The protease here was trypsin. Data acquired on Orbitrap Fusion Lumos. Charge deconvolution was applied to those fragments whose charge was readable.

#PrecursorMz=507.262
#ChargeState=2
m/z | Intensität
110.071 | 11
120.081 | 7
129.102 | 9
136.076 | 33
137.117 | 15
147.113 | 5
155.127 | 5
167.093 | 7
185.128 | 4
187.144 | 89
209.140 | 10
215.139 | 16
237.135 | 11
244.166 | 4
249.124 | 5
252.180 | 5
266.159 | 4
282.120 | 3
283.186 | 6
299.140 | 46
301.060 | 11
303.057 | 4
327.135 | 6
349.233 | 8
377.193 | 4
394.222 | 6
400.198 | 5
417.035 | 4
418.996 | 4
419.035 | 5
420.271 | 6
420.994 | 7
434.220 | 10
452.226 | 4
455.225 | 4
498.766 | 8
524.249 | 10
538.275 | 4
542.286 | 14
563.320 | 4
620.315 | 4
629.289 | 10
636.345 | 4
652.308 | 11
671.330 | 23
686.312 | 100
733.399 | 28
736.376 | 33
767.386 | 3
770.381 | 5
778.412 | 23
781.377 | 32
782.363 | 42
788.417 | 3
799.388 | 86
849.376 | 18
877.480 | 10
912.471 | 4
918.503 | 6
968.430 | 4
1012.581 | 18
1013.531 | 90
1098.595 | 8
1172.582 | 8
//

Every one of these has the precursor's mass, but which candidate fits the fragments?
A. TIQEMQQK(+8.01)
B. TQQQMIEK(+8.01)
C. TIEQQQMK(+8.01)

(A)

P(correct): 0.99
Ion assignments: 137.117 = y1-H2O, 155.127 = y1, 187.144 = a2, 215.139 = b2, 266.159 = y2-NH3, 283.186 = y2, 394.222 = y3-NH3, 400.198 = y6^2, 542.286 = y4, 671.330 = y5, 781.377 = y6-H2O, 782.363 = y6-NH3, 799.388 = y6, 912.471 = y7